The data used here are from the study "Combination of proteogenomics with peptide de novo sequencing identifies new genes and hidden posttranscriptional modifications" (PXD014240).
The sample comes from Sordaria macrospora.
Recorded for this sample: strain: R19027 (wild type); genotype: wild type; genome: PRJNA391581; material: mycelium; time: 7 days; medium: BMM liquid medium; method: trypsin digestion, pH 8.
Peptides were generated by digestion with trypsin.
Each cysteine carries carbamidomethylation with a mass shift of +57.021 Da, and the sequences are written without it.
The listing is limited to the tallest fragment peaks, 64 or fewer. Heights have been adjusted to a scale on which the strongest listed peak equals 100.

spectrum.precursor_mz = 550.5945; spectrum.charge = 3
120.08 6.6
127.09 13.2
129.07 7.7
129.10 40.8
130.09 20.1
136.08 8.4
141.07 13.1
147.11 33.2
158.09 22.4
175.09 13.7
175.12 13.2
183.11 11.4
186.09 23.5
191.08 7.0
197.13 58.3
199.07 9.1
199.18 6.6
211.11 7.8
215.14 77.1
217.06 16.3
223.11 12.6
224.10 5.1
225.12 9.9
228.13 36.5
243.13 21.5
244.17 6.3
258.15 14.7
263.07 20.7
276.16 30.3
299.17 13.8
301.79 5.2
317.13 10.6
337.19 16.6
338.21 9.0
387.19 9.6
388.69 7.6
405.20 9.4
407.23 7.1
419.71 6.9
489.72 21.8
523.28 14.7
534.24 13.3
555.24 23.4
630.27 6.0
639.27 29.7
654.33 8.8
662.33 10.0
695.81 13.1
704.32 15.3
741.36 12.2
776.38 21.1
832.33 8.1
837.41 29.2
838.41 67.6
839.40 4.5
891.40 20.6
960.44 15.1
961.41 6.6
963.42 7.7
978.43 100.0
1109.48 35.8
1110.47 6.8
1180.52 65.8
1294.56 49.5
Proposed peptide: ELLNAMSDNKEEEK (almost certain)
Formula: C67H112N18O28S
Monoisotopic mass: 1648.7614 Da
Explained intensity: 67%
Organism: Sordaria macrospora
Precursor neutral mass: 1648.762 Da
Stretches of unproven order: E1-L2
Peak assignments:
120.08 6.6 unknown
127.09 13.2 unknown
129.07 7.7 unknown
129.10 40.8 y1-H2O
130.09 20.1 y1-NH3
136.08 8.4 unknown
141.07 13.1 unknown
147.11 33.2 y1
158.09 22.4 internal NA-CO
175.09 13.7 unknown
175.12 13.2 unknown
183.11 11.4 unknown
186.09 23.5 internal NA
191.08 7.0 unknown
197.13 58.3 unknown
199.07 9.1 unknown
199.18 6.6 unknown
211.11 7.8 unknown
215.14 77.1 a2
217.06 16.3 unknown
223.11 12.6 unknown
224.10 5.1 unknown
225.12 9.9 b2-H2O
228.13 36.5 internal LN
243.13 21.5 b2
244.17 6.3 unknown
258.15 14.7 y2-H2O
263.07 20.7 unknown
276.16 30.3 y2
299.17 13.8 internal LNA
301.79 5.2 unknown
317.13 10.6 internal NAM
337.19 16.6 unknown
338.21 9.0 b3-H2O
387.19 9.6 y3-H2O
388.69 7.6 y6++
405.20 9.4 y3
407.23 7.1 unknown
419.71 6.9 unknown
489.72 21.8 y8++
523.28 14.7 b5-H2O
534.24 13.3 y4
555.24 23.4 y9++
630.27 6.0 unknown
639.27 29.7 y11-NH3++
654.33 8.8 b6-H2O
662.33 10.0 y5
695.81 13.1 y12-NH3++
704.32 15.3 y12++
741.36 12.2 b7-H2O
776.38 21.1 y6
832.33 8.1 unknown
837.41 29.2 unknown
838.41 67.6 unknown
839.40 4.5 unknown
891.40 20.6 y7
960.44 15.1 unknown
961.41 6.6 y8-NH3
963.42 7.7 unknown
978.43 100.0 y8
1109.48 35.8 y9
1110.47 6.8 unknown
1180.52 65.8 y10
1294.56 49.5 y11